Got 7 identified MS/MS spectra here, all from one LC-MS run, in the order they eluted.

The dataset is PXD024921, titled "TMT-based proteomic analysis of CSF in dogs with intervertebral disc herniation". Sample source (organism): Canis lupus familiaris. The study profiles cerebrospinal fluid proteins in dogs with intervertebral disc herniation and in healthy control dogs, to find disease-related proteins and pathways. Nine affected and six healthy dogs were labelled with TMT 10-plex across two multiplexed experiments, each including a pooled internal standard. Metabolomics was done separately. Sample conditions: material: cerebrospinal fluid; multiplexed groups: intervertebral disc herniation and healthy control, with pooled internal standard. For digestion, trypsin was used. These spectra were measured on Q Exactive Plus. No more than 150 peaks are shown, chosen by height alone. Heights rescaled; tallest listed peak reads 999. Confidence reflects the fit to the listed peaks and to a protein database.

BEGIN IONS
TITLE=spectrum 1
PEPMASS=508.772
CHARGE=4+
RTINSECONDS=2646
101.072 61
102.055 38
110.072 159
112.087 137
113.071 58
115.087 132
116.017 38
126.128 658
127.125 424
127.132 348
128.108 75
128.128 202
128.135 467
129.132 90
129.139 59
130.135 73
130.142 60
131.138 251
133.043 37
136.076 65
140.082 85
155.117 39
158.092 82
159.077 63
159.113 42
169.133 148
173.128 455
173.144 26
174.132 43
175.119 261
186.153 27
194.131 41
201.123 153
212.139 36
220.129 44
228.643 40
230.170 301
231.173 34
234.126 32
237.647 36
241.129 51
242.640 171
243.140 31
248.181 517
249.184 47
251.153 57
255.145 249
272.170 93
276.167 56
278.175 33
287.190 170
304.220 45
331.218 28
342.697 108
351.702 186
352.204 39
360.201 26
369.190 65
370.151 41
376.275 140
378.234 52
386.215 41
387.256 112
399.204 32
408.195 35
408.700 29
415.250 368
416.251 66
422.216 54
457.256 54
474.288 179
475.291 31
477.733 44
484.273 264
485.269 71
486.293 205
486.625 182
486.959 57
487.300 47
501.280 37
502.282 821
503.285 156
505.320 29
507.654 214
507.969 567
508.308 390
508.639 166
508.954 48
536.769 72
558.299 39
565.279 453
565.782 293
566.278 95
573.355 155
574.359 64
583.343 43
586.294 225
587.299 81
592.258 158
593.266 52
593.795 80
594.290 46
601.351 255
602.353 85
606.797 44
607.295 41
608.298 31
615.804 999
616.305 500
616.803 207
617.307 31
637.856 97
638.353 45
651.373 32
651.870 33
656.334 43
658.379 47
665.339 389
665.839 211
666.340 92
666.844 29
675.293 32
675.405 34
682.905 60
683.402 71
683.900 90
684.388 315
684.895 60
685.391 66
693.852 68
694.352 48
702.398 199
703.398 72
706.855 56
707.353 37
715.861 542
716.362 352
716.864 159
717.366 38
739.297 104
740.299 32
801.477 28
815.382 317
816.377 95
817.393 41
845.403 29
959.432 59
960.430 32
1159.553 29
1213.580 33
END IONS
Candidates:
1. [+229.1629]-GQSVTVTGTRPC[+57.0215]TANPR isolated at M+1, secure
Share of listed intensity explained: 66%
Assigned peaks:
y11++: 615.804
b3+: 502.282
reporter ion: 126.128
y13++: 715.861
y11++ M+1: 616.305
reporter ion: 128.135
int VT-CO: 173.128
y10++: 565.279
reporter ion: 127.125
y12++: 665.339
b2+: 415.250
y13++ M+1: 716.362
reporter ion: 127.132
y7+: 815.382
b5-H2O+: 684.388
whole tag: 230.170
y10++ M+1: 565.782
b3-H2O+: 484.273
y1+: 175.119
b4+: 601.351
reporter ion: 131.138
y2-NH3+: 255.145
y12++ M+1: 665.839
y11++ M+2: 616.803
reporter ion: 128.128
b5+: 702.398
a3+: 474.288
b1+: 287.190
y13++ M+2: 716.864
b3+ M+1: 503.285
a4+: 573.355
int VT: 201.123
immonium R-NH3: 112.087
a2+: 387.256
y10++ M+2: 566.278
y2+: 272.170
y12++ M+2: 666.340
reporter ion: 129.132
b4+ M+1: 602.353
y1-NH3+: 158.092
reporter ion: 130.135
b5+ M+1: 703.398
y9++: 536.769
b2+ M+1: 416.251
b5-H2O+ M+1: 685.391
y3-NH3+: 369.190
a4+ M+1: 574.359
int TG: 159.077
immonium Q: 101.072
reporter ion: 130.142
reporter ion: 129.139
y13-H2O++: 706.855
y4+: 457.256
y8-NH3++: 477.733
y11-H2O++: 606.797
int VT-CO M+1: 174.132
y12-H2O++: 656.334
b4-H2O+: 583.343
y11-H2O++ M+1: 607.295
y3+: 386.215
y5+: 558.299
y13++ M+3: 717.366
immonium C(cam): 133.043
y13-H2O++ M+1: 707.353
y7++: 408.195
whole tag M+1: 231.173
y11-NH3+: 1213.580
y11++ M+3: 617.307
a3+ M+1: 475.291
y12++ M+3: 666.844
y7++ M+1: 408.700

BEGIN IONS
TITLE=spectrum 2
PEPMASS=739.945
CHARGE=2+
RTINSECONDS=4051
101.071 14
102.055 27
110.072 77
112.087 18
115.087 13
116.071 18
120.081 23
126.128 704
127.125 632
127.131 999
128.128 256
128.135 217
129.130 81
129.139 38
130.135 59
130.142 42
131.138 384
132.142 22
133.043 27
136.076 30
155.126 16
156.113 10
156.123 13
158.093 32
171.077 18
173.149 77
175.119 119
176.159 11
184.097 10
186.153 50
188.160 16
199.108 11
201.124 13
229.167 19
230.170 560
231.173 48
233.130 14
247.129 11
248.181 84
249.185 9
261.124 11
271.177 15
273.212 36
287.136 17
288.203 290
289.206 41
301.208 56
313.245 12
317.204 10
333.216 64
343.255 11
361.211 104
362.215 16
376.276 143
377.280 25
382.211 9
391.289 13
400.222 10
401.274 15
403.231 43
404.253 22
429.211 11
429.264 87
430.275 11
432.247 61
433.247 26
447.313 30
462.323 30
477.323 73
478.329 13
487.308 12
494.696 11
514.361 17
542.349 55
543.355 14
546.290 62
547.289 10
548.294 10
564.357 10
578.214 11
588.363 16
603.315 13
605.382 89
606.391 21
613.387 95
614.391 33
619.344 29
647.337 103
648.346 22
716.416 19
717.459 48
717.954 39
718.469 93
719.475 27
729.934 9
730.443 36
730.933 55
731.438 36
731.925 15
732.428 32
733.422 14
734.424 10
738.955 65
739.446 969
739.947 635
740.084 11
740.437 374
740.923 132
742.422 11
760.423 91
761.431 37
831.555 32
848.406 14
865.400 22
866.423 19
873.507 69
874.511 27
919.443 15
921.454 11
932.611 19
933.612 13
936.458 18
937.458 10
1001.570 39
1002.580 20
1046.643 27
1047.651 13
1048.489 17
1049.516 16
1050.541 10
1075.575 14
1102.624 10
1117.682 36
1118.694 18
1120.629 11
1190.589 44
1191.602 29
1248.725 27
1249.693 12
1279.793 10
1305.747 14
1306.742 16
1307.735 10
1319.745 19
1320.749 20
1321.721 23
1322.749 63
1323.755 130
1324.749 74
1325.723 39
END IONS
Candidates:
1. [+229.1629]-MANTIIQTK[+229.1629] isolated at M+1, secure
Share of listed intensity explained: 69%
Assigned peaks:
reporter ion: 127.131
prec++: 739.446
reporter ion: 126.128
prec++ M+1: 739.947
reporter ion: 127.125
whole tag: 230.170
reporter ion: 131.138
reporter ion: 128.128
reporter ion: 128.135
y1+: 376.276
b1+: 361.211
b4+: 647.337
y4+: 718.469
b5+: 760.423
y3+: 605.382
reporter ion: 129.130
y2+: 477.323
b6+: 873.507
a1+: 333.216
b3+: 546.290
b2+: 432.247
reporter ion: 130.135
prec-NH3++: 730.933
whole tag M+1: 231.173
reporter ion: 130.142
b7+: 1001.570
reporter ion: 129.139
b5+ M+1: 761.431
y8+: 1117.682
prec-NH3++ M+1: 731.438
prec-H2O++: 730.443
a5+: 732.428
y5+: 831.555
a4+: 619.344
y7+: 1046.643
y4+ M+1: 719.475
b6+ M+1: 874.511
b2+ M+1: 433.247
y1+ M+1: 377.280
a2+: 404.253
reporter ion M+1: 132.142
b4+ M+1: 648.346
y3+ M+1: 606.391
b7+ M+1: 1002.580
y8+ M+1: 1118.694
int ANT: 287.136
y3-NH3+: 588.363
b1+ M+1: 362.215
immonium Q: 101.071
y7+ M+1: 1047.651
y2+ M+1: 478.329
b8+: 1102.624
b3+ M+1: 547.289
int ANTI: 400.222

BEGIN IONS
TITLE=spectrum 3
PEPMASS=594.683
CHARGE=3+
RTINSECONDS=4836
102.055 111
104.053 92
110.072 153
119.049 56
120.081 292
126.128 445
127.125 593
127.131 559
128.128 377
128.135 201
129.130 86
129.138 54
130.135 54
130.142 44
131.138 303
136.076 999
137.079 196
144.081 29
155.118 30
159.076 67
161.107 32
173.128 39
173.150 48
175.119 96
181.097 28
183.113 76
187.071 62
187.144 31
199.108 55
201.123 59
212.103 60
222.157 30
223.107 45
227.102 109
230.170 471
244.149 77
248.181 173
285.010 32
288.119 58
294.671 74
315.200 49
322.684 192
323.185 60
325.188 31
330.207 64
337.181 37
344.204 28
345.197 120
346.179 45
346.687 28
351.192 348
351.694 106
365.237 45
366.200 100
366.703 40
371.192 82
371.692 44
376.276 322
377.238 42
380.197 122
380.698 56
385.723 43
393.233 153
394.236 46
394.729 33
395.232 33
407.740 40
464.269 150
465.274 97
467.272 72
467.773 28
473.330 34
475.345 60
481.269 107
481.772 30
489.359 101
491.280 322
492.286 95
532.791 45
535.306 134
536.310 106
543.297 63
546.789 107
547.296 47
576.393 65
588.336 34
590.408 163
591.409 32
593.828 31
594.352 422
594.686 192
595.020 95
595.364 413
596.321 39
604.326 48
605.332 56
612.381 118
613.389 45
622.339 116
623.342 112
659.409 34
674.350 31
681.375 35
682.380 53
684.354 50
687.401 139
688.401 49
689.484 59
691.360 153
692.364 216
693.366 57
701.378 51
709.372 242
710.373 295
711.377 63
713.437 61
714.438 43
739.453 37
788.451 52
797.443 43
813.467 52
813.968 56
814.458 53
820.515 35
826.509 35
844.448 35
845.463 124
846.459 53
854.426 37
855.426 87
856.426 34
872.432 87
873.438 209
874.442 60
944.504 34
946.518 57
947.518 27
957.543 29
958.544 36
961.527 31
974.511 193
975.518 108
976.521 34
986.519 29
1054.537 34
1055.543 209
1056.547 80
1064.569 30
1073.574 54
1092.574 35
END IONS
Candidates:
1. [+229.1629]-AREDIFMVTLK[+229.1629] isolated at M+1, secure
Share of listed intensity explained: 38%
Assigned peaks:
reporter ion: 127.125
reporter ion: 127.131
whole tag: 230.170
reporter ion: 126.128
prec+++: 594.352
reporter ion: 128.128
b4++: 351.192
y1+: 376.276
reporter ion: 131.138
immonium F: 120.081
reporter ion: 128.135
prec+++ M+1: 594.686
y3+: 590.408
immonium E: 102.055
b6++: 481.269
b7++: 546.789
b4++ M+1: 351.694
y2+: 489.359
prec+++ M+2: 595.020
immonium M: 104.053
reporter ion: 129.130
reporter ion: 129.138
reporter ion: 130.135
b5+: 814.458
b4+: 701.378
b4-NH3+: 684.354
reporter ion: 130.142
b5-NH3+: 797.443
b5++: 407.740
b8++: 596.321
b7+: 1092.574
y5+: 820.515
b6-NH3+: 944.504
y3+ M+1: 591.409
b6+: 961.527
a7+: 1064.569
b6++ M+1: 481.772

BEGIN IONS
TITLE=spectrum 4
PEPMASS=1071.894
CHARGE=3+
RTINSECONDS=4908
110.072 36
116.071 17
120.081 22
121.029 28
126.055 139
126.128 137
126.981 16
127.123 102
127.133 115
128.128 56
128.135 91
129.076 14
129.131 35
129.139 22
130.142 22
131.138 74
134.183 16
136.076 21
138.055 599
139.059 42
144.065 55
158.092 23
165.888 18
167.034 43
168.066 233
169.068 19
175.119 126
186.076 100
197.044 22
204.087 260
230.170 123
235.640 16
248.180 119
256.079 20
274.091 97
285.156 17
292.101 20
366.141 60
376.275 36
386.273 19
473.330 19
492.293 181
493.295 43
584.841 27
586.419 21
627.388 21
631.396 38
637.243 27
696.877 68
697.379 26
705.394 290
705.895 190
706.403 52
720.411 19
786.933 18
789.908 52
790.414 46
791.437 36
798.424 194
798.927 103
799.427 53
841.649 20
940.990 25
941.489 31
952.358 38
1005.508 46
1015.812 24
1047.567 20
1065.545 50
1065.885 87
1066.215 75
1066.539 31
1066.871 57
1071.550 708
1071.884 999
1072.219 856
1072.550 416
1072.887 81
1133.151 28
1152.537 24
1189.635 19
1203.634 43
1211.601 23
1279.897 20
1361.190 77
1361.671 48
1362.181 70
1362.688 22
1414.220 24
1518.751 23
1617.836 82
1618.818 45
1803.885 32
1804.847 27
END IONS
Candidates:
1. [+229.1629]-RGSRPGAVGGAVDADVGEEGVQQALDFAVR isolated at M+1, probable
Share of listed intensity explained: 68%
Assigned peaks:
prec+++ M+1: 1071.884
prec+++ M+2: 1072.219
prec+++: 1071.550
prec+++ M+3: 1072.550
b13++: 705.394
b15++: 798.424
b13++ M+1: 705.895
y4+: 492.293
reporter ion: 126.128
y1+: 175.119
whole tag: 230.170
reporter ion: 127.133
b15++ M+1: 798.927
reporter ion: 127.123
reporter ion: 128.135
prec-H2O+++ M+1: 1065.885
y15+: 1617.836
b26++: 1361.190
prec-H2O+++ M+2: 1066.215
reporter ion: 131.138
b13-NH3++: 696.877
reporter ion: 128.128
b15++ M+2: 799.427
b13++ M+2: 706.403
b15-NH3++: 789.908
prec-H2O+++: 1065.545
b19++: 1005.508
b15-NH3++ M+1: 790.414
y11+: 1203.634
y4+ M+1: 493.295
y7+: 791.437
reporter ion: 129.131
y17+: 1803.885
b18++ M+1: 941.489
b13-NH3++ M+1: 697.379
b18++: 940.990
y29++: 1414.220
y1-NH3+: 158.092
y14+: 1518.751
b23++: 1211.601
immonium F: 120.081
reporter ion: 129.139
reporter ion: 130.142
y9+: 1047.567
y6+: 720.411
b1+: 386.273
int GVQ: 285.156

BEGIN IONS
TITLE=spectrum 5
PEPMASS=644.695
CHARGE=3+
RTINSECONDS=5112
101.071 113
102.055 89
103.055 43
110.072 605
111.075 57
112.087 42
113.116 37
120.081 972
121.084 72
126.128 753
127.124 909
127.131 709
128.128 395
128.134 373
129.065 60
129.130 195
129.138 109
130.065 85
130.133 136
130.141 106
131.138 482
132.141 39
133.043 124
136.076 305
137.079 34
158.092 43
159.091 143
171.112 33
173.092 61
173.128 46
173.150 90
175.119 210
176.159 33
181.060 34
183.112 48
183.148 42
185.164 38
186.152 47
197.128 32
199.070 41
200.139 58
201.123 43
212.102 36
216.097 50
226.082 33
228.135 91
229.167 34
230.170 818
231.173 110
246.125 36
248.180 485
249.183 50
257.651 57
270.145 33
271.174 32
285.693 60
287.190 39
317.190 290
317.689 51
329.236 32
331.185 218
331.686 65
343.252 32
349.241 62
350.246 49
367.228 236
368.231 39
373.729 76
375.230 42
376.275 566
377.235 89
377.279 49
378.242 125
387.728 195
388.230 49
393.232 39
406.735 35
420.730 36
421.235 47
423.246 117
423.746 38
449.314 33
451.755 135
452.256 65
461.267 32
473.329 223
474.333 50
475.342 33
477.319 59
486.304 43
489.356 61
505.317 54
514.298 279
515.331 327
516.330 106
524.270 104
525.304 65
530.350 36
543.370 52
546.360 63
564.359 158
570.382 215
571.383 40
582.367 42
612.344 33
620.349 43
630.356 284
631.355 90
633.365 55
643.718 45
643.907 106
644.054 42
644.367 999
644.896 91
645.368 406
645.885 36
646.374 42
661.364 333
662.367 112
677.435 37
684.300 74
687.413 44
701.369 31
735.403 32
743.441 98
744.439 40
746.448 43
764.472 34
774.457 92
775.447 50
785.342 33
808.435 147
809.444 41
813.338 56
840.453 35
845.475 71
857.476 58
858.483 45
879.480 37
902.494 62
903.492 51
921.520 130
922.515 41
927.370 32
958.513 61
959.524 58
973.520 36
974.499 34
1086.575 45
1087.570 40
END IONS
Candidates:
1. [+229.1629]-HFFLAGATNLN[+0.9840]GGLLR isolated at M+1, probable
Share of listed intensity explained: 59%
Species: Canis lupus
Assigned peaks:
immonium F: 120.081
reporter ion: 127.124
whole tag: 230.170
reporter ion: 126.128
reporter ion: 127.131
immonium H: 110.072
reporter ion: 131.138
reporter ion: 128.128
reporter ion: 128.134
b3+: 661.364
y5+: 515.331
y6+: 630.356
b2+: 514.298
b1+: 367.228
b3++: 331.185
y1+: 175.119
reporter ion: 129.130
b4++: 387.728
reporter ion: 130.133
b6++: 451.755
b5++: 423.246
int AG-CO: 101.071
b3+ M+1: 662.367
whole tag M+1: 231.173
reporter ion: 129.138
y5+ M+1: 516.330
reporter ion: 130.141
y7+: 743.441
b4+: 774.457
int NL: 228.135
y6+ M+1: 631.355
immonium F M+1: 121.084
b5+: 845.475
b3++ M+1: 331.686
b6++ M+1: 452.256
b6+: 902.494
y9+: 958.513
int AT: 173.092
int AG: 129.065
y9+ M+1: 959.524
int NL-CO: 200.139
y8+: 857.476
immonium H M+1: 111.075
b2++: 257.651
a3+: 633.365
b6+ M+1: 903.492
int TN: 216.097
b4++ M+1: 388.230
y8-NH3++ M+1: 421.235
y11+: 1086.575
y8+ M+1: 858.483
a4+: 746.448
y1-NH3+: 158.092
a2+: 486.304
immonium R-NH3: 112.087
y11+ M+1: 1087.570
y7+ M+1: 744.439
reporter ion M+1: 132.141
b1+ M+1: 368.231
b5++ M+1: 423.746
y8-NH3++: 420.730
y8-NH3+: 840.453
int GL: 171.112
y2-NH3+: 271.174

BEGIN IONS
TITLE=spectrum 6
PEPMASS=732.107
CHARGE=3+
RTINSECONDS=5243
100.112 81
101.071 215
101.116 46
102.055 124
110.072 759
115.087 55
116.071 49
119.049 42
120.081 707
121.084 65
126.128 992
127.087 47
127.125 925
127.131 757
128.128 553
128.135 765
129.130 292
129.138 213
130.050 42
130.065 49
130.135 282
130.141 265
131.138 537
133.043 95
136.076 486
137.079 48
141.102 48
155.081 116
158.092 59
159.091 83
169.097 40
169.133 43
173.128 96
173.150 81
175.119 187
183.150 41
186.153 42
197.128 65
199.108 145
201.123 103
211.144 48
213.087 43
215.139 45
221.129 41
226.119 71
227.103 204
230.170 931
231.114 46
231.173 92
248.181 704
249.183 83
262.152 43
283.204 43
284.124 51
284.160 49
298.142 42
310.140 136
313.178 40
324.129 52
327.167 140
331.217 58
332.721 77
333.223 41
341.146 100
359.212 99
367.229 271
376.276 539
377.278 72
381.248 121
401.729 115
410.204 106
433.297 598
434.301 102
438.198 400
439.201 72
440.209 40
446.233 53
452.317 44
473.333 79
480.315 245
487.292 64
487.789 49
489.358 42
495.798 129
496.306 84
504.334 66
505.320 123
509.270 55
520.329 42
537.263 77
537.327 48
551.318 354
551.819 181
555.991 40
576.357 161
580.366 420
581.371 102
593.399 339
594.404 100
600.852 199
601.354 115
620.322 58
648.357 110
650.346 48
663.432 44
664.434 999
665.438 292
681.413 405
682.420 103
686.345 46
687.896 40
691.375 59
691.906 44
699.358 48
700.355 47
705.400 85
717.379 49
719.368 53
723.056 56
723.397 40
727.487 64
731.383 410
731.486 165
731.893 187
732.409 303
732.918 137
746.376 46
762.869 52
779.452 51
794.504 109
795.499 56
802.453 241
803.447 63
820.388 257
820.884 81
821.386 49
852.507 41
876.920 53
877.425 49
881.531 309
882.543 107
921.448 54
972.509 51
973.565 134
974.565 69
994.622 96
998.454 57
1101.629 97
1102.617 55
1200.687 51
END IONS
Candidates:
1. [+229.1629]-HIIAPPDQVISLTFGK[+229.1629], secure
Share of listed intensity explained: 66%
Species: Canis lupus
Assigned peaks:
b4+: 664.434
reporter ion: 126.128
whole tag: 230.170
reporter ion: 127.125
reporter ion: 128.135
immonium H: 110.072
reporter ion: 127.131
immonium F: 120.081
y2+: 433.297
reporter ion: 128.128
y1+: 376.276
reporter ion: 131.138
y3+: 580.366
y4+: 681.413
int PPDQ: 438.198
b8++: 551.318
b3+: 593.399
y6+: 881.531
b4+ M+1: 665.438
reporter ion: 129.130
reporter ion: 130.135
b1+: 367.229
reporter ion: 130.141
b2+: 480.315
immonium Q: 101.071
reporter ion: 129.138
b9++: 600.852
b8++ M+1: 551.819
int PPD: 310.140
b7+: 973.565
b5++: 381.248
b9++ M+1: 601.354
y5+: 794.504
y4+ M+1: 682.420
int IS: 201.123
y2+ M+1: 434.301
y3+ M+1: 581.371
b3+ M+1: 594.404
int PDQ: 341.146
b8+: 1101.629
int IS-CO: 173.128
y7+: 994.622
whole tag M+1: 231.173
b4++: 332.721
int PPDQV: 537.263
y1+ M+1: 377.278
int PPDQ M+1: 439.201
b7+ M+1: 974.565
immonium F M+1: 121.084
int LT-H2O: 197.128
b7++: 487.292
b9+: 1200.687
b7++ M+1: 487.789
int AP-CO: 141.102
int LT: 215.139
a2+: 452.317
b11-H2O++: 691.906
int PD: 213.087
b4++ M+1: 333.223
int AP: 169.097
int PPDQ M+2: 440.209

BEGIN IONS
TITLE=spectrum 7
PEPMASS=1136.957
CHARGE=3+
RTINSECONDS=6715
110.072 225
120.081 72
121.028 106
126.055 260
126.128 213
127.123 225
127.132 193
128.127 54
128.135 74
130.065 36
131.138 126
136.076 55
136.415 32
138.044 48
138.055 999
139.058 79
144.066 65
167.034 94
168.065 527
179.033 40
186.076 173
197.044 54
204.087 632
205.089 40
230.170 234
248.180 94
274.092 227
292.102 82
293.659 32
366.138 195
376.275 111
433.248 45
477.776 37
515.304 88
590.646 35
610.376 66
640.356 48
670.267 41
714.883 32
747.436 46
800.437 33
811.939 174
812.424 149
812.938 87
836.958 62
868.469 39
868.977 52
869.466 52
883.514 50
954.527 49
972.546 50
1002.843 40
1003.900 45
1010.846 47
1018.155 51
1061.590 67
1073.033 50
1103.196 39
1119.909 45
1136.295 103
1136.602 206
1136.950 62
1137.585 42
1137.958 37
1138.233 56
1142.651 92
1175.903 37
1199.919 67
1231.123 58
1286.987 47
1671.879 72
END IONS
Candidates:
1. [+229.1629]-VADALTTAVAHLDDLPGALSALSDLHAYK[+229.1629] isolated at M+2, probable
Share of listed intensity explained: 30%
Assigned peaks:
whole tag: 230.170
reporter ion: 127.123
immonium H: 110.072
reporter ion: 126.128
reporter ion: 127.132
b14++: 811.939
reporter ion: 131.138
y1+: 376.275
prec+++: 1136.295
b10+: 1142.651
b3+: 515.304
reporter ion: 128.135
y3+: 610.376
immonium Y: 136.076
reporter ion: 128.127
b15++ M+1: 868.977
b8+: 972.546
b7-H2O+: 883.514
b8-H2O+: 954.527
b11++: 640.356
y4+: 747.436
b15++: 868.469